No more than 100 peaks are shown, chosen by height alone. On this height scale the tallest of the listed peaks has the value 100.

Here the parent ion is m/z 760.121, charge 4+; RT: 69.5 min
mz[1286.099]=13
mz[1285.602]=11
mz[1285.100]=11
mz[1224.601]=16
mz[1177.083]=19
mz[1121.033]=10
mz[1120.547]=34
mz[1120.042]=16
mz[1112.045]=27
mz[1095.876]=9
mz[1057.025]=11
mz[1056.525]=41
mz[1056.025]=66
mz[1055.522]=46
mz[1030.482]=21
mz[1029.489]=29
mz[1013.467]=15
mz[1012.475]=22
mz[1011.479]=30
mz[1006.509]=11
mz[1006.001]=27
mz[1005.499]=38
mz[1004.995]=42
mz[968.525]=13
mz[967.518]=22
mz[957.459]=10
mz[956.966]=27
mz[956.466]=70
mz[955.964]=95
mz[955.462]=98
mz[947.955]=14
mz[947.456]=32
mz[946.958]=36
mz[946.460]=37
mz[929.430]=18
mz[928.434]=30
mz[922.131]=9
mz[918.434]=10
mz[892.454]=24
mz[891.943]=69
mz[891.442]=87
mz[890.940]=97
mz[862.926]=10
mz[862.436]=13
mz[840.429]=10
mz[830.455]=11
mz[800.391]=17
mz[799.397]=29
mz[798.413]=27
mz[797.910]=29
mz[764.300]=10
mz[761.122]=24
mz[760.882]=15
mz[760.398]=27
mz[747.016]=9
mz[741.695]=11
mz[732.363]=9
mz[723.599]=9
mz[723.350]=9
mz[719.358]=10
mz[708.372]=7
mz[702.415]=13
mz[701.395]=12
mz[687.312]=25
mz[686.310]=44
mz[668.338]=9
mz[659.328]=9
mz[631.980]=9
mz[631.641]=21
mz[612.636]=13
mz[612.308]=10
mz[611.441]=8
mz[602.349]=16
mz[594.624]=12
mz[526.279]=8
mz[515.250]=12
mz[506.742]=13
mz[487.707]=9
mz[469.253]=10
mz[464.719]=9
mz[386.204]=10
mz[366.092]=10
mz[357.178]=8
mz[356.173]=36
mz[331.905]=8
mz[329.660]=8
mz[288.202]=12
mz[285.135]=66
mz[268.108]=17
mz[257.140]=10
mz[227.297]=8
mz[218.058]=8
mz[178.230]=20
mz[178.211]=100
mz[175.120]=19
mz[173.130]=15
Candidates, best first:
  FHAIGC[+57.0215]LETVEGEK[+114.0429]QQEHEVQWLR - 0.99
Modified residues: carbamidomethylation on C6 and a diglycine remnant of ubiquitin on K14; Formula: C132H201N39O42S; Monoisotopic mass: 3036.4512 Da; Intensity explained: 73%; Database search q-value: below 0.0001; Protein match: TNF receptor-associated factor 2 (TRAF2, Q12933); Precursor neutral mass: 3036.455 Da
Ions assigned: 175.120 (y1); 218.058 (int. GC[+57.0215]); 257.140 (a2); 285.135 (b2); 288.202 (y2); 356.173 (b3); 357.178 (int. EVQ); 464.719 (b8(2+)); 469.253 (b4); 515.250 (b9(2+)); 526.279 (b5); 602.349 (y4); 668.338 (y10-NH3(2+)); 686.310 (b6); 687.312 (b6 isotope); 701.395 (y5); 723.350 (y23(4+)); 723.599 (y23(4+) isotope); 747.016 (y17(3+)); 797.910 (y11(2+)); 798.413 (y11(2+) isotope); 799.397 (b7); 830.455 (y6); 862.436 (y12(2+)); 890.940 (y13(2+)); 891.442 (y13(2+) isotope); 891.943 (y13(2+) 2nd isotope); 918.434 (y22(3+)); 928.434 (b8); 929.430 (b8 isotope); 946.460 (y14-H2O(2+)); 946.958 (y14-H2O(2+) isotope); 947.456 (y14-H2O(2+) 2nd isotope); 947.955 (y14-H2O(2+) 3rd isotope); 955.462 (y14(2+)); 955.964 (y14(2+) isotope); 956.466 (y14(2+) 2nd isotope); 956.966 (y14(2+) 3rd isotope); 967.518 (y7); 968.525 (y7 isotope); 1004.995 (y15(2+)); 1005.499 (y15(2+) isotope); 1006.001 (y15(2+) 2nd isotope); 1006.509 (y15(2+) 3rd isotope); 1011.479 (b9-H2O); 1012.475 (b9-H2O isotope); 1029.489 (b9); 1055.522 (y16(2+)); 1056.025 (y16(2+) isotope); 1056.525 (y16(2+) 2nd isotope); 1057.025 (y16(2+) 3rd isotope); 1120.042 (y17(2+)); 1120.547 (y17(2+) isotope); 1224.601 (y9); 1285.100 (y20(2+)); 1285.602 (y20(2+) isotope); 1286.099 (y20(2+) 2nd isotope)

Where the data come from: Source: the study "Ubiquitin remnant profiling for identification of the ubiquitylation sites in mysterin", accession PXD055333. The biological material was derived from Homo sapiens. Experimental condition: strain: HEK293T; material: cells; genotype: mysterin RING finger mutant (H4014N) overexpression; extract: K-ε-GG ubiquitin remnant peptide enrichment. Proteolytic enzyme: trypsin. Instrument: Orbitrap Fusion Lumos; fragmentation: HCD.